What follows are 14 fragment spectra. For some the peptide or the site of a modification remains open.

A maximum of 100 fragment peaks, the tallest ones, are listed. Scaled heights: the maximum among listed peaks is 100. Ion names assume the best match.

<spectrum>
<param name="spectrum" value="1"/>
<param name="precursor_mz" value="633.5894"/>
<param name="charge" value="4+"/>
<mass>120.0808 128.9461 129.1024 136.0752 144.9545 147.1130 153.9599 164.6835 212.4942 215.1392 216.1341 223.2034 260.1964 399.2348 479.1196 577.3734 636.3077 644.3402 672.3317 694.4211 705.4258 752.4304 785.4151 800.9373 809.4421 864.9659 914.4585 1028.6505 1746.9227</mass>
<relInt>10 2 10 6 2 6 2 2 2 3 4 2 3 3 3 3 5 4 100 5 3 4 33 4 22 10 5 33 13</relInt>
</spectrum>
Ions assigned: {"147.1130": "y1", "260.1964": "y2", "577.3734": "y5", "705.4258": "y6", "1028.6505": "y9", "694.4211": "y13^2+", "809.4421": "y15^2+", "1746.9227": "y16", "399.2348": "b3", "672.3317": "b6", "785.4151": "b7", "914.4585": "b8", "129.1024": "y1-H2O", "800.9373": "y15-NH3^2+", "864.9659": "y16-H2O^2+", "644.3402": "a6", "216.1341": "internal SK", "120.0808": "immonium F"}
Top hit: RLESGEIEN[+0.9840]DGSSKPILQFVAIK (fairly confident, 90%)
Elemental formula: C111H183N29O38 | Source protein: ADP-ribose pyrophosphatase, mitochondrial (LOC113498801, A0A7E5W364) | Position in protein: 121-143 | Residues the ladder does not order: R1-E3, S4-E6, N9-D10, G11-K14, P15-L17, F19-A21

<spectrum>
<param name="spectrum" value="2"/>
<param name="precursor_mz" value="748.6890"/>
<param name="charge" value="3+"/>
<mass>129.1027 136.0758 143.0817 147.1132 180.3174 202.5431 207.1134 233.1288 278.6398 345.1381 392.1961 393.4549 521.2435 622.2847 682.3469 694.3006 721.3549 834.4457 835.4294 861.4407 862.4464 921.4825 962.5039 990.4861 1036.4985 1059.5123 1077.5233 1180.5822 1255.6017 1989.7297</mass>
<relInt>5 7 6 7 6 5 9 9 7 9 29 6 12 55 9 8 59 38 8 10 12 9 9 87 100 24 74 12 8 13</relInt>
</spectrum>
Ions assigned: {"147.1132": "y1", "392.1961": "y3", "521.2435": "y4", "622.2847": "y5", "721.3549": "y6", "834.4457": "y7", "921.4825": "y8", "1036.4985": "y9", "861.4407": "b7", "990.4861": "b8", "1077.5233": "b9", "129.1027": "y1-H2O", "1059.5123": "b9-H2O", "207.1134": "a2", "345.1381": "internal TEN", "136.0758": "immonium Y"}
Top hit: AYVREELESMN[+0.9840]SLVTENMK (fairly confident, 90%)
Elemental formula: C94H154N24O35S2 | Source protein: Facilitated trehalose transporter Tret1-like (LOC113496359, A0A7E5VSM6) | Position in protein: 211-229 | Residues the ladder does not order: A1-L7, N17-M18

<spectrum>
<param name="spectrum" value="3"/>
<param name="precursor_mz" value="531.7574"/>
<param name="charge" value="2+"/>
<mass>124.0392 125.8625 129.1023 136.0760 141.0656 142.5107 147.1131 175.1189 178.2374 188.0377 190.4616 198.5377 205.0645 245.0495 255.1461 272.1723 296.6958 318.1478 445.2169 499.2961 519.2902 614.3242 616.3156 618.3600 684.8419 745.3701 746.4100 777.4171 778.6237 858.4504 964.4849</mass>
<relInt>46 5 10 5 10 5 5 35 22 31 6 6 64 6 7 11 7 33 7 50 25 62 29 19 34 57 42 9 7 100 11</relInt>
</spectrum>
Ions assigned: {"175.1189": "y1", "272.1723": "y2", "499.2961": "y4", "614.3242": "y5", "745.3701": "y6", "858.4504": "y7", "205.0645": "b2", "318.1478": "b3", "255.1461": "y2-NH3", "141.0656": "b2-CH4SO"}
Top hit: GM[+15.9949]LMN[+0.9840]NLPR (fairly confident, 95%)
Elemental formula: C43H75N13O14S2 | Source protein: 2-hydroxyacyl-CoA lyase (LOC113492403, A0A7E5VBS4) | Position in protein: 422-430 | Residues the ladder does not order: G1-M2, N6-L7

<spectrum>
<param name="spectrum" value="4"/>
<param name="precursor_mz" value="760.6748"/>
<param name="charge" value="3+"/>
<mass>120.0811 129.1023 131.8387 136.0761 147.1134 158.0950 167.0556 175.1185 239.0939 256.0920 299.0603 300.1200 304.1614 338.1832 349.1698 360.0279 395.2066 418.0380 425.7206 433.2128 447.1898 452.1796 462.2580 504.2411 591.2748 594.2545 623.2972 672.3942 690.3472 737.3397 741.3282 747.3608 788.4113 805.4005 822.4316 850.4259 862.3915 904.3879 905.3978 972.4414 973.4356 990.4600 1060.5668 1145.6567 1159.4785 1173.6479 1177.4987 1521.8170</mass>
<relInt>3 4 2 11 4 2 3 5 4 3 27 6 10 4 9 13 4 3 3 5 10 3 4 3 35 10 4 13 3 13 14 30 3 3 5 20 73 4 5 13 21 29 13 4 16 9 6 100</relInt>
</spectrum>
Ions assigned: {"175.1185": "y1", "304.1614": "y2", "433.2128": "y3", "504.2411": "y4", "591.2748": "y5", "690.3472": "y6", "747.3608": "y7", "862.3915": "y8", "990.4600": "y9", "447.1898": "b4", "594.2545": "b5", "741.3282": "b6", "904.3879": "b7", "1177.4987": "b10", "158.0950": "y1-NH3", "972.4414": "y9-H2O", "973.4356": "y9-NH3", "1159.4785": "b10-H2O", "300.1200": "internal PSD", "120.0811": "immonium F", "136.0761": "immonium Y", "905.3978": "b7 M+1"}
Top hit: FPSDFFYEGSLQN[+0.9840]GVSAEER (fairly confident, 90%)
Elemental formula: C102H142N24O36 | Residues the ladder does not order: F1-D4, E8-S10

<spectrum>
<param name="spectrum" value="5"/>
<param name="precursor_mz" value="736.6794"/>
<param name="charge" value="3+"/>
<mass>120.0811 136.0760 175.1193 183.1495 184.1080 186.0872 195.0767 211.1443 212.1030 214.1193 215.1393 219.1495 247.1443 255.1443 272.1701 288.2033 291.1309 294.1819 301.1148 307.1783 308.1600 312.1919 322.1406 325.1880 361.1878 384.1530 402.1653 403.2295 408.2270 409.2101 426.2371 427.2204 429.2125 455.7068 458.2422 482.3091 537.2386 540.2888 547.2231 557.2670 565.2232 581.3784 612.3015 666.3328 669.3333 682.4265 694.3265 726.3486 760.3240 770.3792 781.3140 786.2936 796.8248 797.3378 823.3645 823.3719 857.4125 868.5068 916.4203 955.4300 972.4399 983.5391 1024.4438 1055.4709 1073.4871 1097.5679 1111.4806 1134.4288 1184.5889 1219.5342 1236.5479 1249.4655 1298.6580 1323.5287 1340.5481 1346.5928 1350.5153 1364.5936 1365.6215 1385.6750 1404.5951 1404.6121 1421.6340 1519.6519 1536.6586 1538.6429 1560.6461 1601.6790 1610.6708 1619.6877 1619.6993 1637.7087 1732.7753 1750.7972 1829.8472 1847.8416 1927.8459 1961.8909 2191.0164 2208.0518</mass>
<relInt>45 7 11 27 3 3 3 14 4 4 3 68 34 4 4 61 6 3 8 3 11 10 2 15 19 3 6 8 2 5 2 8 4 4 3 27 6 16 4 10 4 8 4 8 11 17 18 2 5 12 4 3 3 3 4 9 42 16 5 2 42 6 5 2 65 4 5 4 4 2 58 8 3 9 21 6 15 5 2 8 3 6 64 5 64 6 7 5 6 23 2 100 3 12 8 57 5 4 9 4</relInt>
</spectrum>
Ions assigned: {"175.1193": "y1", "288.2033": "y2", "403.2295": "y3", "540.2888": "y4", "669.3333": "y5", "770.3792": "y6", "857.4125": "y7", "429.2125": "y7^2+", "972.4399": "y8", "1073.4871": "y9", "1236.5479": "y10", "1421.6340": "y12", "1536.6586": "y13", "1637.7087": "y14", "1750.7972": "y15", "1847.8416": "y16", "1961.8909": "y17", "247.1443": "b2", "361.1878": "b3", "458.2422": "b4", "1055.4709": "y9-H2O", "1219.5342": "y10-NH3", "1346.5928": "y11-H2O", "1404.5951": "y12-NH3", "760.3240": "y13-NH3^2+", "1619.6877": "y14-H2O", "1732.7753": "y15-H2O", "1829.8472": "y16-H2O", "219.1495": "a2", "183.1495": "internal PI-CO", "184.1080": "internal NP-CO", "186.0872": "internal GQ", "211.1443": "internal PI", "212.1030": "internal NP", "214.1193": "internal VN", "215.1393": "internal IT", "294.1819": "internal PIT-H2O", "301.1148": "internal N[+0.9840]GQ", "312.1919": "internal PIT", "325.1880": "internal NPI", "402.1653": "internal TN[+0.9840]GQ", "426.2371": "internal NPIT", "427.2204": "internal PITN[+0.9840]", "612.3015": "internal PITN[+0.9840]GQ", "120.0811": "immonium F", "136.0760": "immonium Y"}
Top hit: FVNPITN[+0.9840]GQYTDSTEHDIR (confident, 99%)
Elemental formula: C95H142N26O35 | Source protein: Transcriptional regulator ATRX homolog isoform X1 (LOC113495805, A0A7E5VQI4) | Position in protein: 1343-1361 | Residues the ladder does not order: F1-V2, G8-Q9

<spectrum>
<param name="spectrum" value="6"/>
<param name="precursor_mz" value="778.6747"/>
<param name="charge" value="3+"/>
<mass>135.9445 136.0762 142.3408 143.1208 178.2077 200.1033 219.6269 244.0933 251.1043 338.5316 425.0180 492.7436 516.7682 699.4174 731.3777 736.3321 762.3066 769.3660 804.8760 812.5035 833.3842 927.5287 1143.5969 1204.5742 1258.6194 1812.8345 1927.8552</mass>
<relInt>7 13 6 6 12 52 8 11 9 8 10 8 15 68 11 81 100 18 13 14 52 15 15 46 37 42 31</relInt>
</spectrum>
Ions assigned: {"516.7682": "y9^2+", "1204.5742": "y11", "769.3660": "y14^2+", "804.8760": "y15^2+", "833.3842": "y16^2+", "1812.8345": "y17", "1927.8552": "y18", "244.0933": "b3", "200.1033": "internal GAA", "136.0762": "immonium Y"}
Top hit: AGDYDFGAAFDGDGDRN[+0.9840]MIIGR (leaning, 80%)

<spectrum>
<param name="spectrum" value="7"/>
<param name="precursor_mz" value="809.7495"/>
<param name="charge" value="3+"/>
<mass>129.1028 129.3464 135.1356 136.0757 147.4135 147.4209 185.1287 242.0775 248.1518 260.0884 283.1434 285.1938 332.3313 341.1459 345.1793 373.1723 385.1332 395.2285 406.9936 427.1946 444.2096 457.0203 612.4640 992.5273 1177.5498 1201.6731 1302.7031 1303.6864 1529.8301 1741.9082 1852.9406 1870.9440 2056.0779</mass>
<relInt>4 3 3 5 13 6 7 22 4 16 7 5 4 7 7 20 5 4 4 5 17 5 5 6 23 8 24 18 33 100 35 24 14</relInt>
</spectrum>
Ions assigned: {"1302.7031": "y11", "1529.8301": "y14", "1741.9082": "y16", "1870.9440": "y17", "992.5273": "y18^2+", "260.0884": "b3", "373.1723": "b4", "444.2096": "b5", "129.1028": "y1-H2O", "1852.9406": "y17-H2O", "242.0775": "b3-H2O", "345.1793": "a4", "185.1287": "internal LA", "341.1459": "internal PN[+0.9840]GA"}
Top hit: DSGLAIEPN[+0.9840]GAVTVDNRLETNIK (fairly confident, 85%)
Elemental formula: C102H171N29O39 | Source protein: Apoptosis-inducing factor 3-like isoform X1 (LOC113503050, A0A7E5WIY0) | Position in protein: 447-469 | Residues the ladder does not order: D1-G3, P8-N9, G10-V12, T13-K23

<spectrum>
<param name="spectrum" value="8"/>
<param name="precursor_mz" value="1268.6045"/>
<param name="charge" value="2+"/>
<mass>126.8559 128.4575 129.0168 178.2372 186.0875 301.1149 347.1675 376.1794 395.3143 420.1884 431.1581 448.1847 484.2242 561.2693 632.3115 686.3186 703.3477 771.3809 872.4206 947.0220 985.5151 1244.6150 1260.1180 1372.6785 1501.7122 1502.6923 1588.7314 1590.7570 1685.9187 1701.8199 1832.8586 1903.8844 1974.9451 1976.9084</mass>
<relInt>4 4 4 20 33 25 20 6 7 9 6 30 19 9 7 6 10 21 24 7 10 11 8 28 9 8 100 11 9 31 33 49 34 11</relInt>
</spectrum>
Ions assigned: {"347.1675": "y3", "484.2242": "y4", "771.3809": "y7", "872.4206": "y8", "985.5151": "y9", "1244.6150": "y11", "1372.6785": "y12", "1501.7122": "y13", "1588.7314": "y14", "1701.8199": "y15", "1832.8586": "y16", "1903.8844": "y17", "1974.9451": "y18", "186.0875": "b2", "301.1149": "b3", "448.1847": "b4", "561.2693": "b5", "632.3115": "b6", "703.3477": "b7", "431.1581": "b4-NH3", "686.3186": "b7-NH3", "420.1884": "a4"}
Top hit: NADFIAAMLSEQQMLTSSIHGDR at M+1 (confident, 99%)
Elemental formula: C106H171N31O37S2 | Residues the ladder does not order: N1-A2, Q13-M14, S17-I19, G21-R23

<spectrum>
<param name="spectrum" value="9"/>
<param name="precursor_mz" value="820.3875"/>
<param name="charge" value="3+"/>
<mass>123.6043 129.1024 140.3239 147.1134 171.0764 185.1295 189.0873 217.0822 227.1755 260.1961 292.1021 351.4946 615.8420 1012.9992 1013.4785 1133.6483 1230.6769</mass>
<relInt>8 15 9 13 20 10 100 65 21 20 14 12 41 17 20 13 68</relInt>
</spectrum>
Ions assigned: {"147.1134": "y1", "260.1961": "y2", "1230.6769": "y11", "615.8420": "y11^2+", "1012.9992": "y18^2+", "217.0822": "b2", "129.1024": "y1-H2O", "189.0873": "a2"}
Top hit: SETDTESDHPQPPFTNSDIVLK at M+2 (tentative, 60%)

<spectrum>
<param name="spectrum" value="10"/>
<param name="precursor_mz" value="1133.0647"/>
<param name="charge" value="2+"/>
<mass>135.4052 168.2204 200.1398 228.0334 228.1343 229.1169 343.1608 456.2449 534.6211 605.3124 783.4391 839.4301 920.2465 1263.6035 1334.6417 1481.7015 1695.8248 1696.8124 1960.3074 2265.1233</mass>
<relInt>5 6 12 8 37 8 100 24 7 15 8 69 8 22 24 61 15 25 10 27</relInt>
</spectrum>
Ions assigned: {"605.3124": "y5", "839.4301": "y7", "1263.6035": "y11", "1334.6417": "y12", "1481.7015": "y13", "1695.8248": "y15", "228.1343": "b2", "343.1608": "b3", "456.2449": "b4", "783.4391": "b7", "200.1398": "a2", "229.1169": "internal ID"}
Top hit: NIDIIDVFATDHAPHTVEEK at M+1 (fairly confident, 90%)
Elemental formula: C100H154N26O34 | Source protein: Beta-galactosidase (LOC113504558, A0A7E5WQU6) | Position in protein: 2370-2389 | Residues the ladder does not order: N1-I2, D6-V7, T10-A13, P14-H15, T16-K20

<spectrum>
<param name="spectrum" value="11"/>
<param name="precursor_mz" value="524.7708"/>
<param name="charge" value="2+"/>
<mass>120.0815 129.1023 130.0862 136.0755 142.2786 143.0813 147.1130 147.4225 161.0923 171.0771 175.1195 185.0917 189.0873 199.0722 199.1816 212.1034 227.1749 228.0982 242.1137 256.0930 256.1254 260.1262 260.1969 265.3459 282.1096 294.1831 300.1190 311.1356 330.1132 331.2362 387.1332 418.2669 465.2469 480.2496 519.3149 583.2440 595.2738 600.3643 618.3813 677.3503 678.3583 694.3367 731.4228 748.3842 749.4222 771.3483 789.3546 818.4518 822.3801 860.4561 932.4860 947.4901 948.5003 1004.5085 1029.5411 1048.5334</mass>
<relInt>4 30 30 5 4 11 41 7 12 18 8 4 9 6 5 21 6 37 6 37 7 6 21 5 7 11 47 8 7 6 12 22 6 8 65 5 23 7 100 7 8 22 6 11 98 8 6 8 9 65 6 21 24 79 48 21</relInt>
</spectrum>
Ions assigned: {"147.1130": "y1", "260.1969": "y2", "331.2362": "y3", "418.2669": "y4", "519.3149": "y5", "618.3813": "y6", "749.4222": "y7", "860.4561": "y8", "947.4901": "y9", "189.0873": "b2", "300.1190": "b3", "789.3546": "b8", "129.1023": "y1-H2O", "130.0862": "y1-NH3", "465.2469": "y9-H2O^2+", "171.0771": "b2-H2O", "282.1096": "b3-H2O", "161.0923": "a2", "1048.5334": "p", "199.0722": "internal SE[-18.0106]", "242.1137": "internal TSA-H2O", "260.1262": "internal TSA", "330.1132": "internal SE[-18.0106]M", "948.5003": "y9 M+1"}
Top hit: TSE[-18.0106]MVTSAIK (fairly confident, 90%)
Elemental formula: C44H77N11O16S | Source protein: Histone H1C-like (LOC113507344, A0A7E5X0Q8) | Position in protein: 41-50 | Residues the ladder does not order: none

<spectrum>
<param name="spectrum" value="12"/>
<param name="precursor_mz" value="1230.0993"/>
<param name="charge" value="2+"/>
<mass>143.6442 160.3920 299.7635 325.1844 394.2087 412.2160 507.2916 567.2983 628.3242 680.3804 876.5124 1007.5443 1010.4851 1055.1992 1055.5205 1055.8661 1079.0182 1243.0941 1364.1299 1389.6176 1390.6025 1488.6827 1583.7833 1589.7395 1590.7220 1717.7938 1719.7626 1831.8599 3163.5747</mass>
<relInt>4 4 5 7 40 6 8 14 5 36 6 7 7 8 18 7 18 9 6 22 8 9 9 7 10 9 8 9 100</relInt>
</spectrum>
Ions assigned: {"1010.4851": "y8", "1389.6176": "y11", "1488.6827": "y12", "1589.7395": "y13", "1717.7938": "y14", "628.3242": "b6"}
Top hit: LDTNIALQTVSEYSAYWEQAR at M+1 (fairly confident, 90%)
Elemental formula: C109H164N28O37 | Residues the ladder does not order: L1-A6, S11-Y13, S14-R21

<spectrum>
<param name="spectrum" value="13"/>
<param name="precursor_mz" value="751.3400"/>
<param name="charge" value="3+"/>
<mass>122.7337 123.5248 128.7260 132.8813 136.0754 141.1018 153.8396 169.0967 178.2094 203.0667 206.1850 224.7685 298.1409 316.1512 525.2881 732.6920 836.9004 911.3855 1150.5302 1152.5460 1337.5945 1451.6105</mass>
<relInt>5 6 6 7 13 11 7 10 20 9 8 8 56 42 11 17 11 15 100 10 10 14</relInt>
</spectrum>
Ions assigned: {"525.2881": "y4", "1150.5302": "y9", "1451.6105": "y12", "911.3855": "y16^2+", "203.0667": "b2", "316.1512": "b3", "298.1409": "b3-H2O", "141.1018": "internal PA-CO", "169.0967": "internal PA", "136.0754": "immonium Y"}
Top hit: DSLLPASDDDAPSDYYHNVR at M+2 (fairly confident, 90%)
Elemental formula: C96H140N26O37 | Source protein: non-specific serine/threonine protein kinase (LOC113508742, A0A7E5X328) | Position in protein: 1653-1672 | Residues the ladder does not order: D1-S2, P5-D8, D9-A11, P12-Y16, H17-R20

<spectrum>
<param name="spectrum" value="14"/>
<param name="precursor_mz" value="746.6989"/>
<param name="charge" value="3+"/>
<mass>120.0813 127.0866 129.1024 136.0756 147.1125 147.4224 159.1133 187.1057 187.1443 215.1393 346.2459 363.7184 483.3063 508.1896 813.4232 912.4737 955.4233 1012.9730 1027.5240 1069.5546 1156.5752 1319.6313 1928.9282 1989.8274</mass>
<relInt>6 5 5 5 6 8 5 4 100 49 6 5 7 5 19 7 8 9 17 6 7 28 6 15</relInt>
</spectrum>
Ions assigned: {"147.1125": "y1", "346.2459": "y3", "483.3063": "y4", "813.4232": "y7", "912.4737": "y8", "1027.5240": "y9", "1156.5752": "y10", "1319.6313": "y11", "955.4233": "y16^2+", "215.1393": "b2", "129.1024": "y1-H2O", "187.1443": "a2", "136.0756": "immonium Y"}
Top hit: TLLSVEQM[+15.9949]YEDVSQDHAKK at M+1 (confident, 99%)
Elemental formula: C95H153N25O35S | Residues the ladder does not order: T1-L2, S4-M8, S13-D15, A17-K18

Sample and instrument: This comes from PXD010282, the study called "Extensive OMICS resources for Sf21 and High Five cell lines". Species in the dataset: Spodoptera frugiperda and Trichoplusia ni. Enzyme: trypsin. Where isotope peaks gave a fragment's charge, it was converted to its singly charged m/z.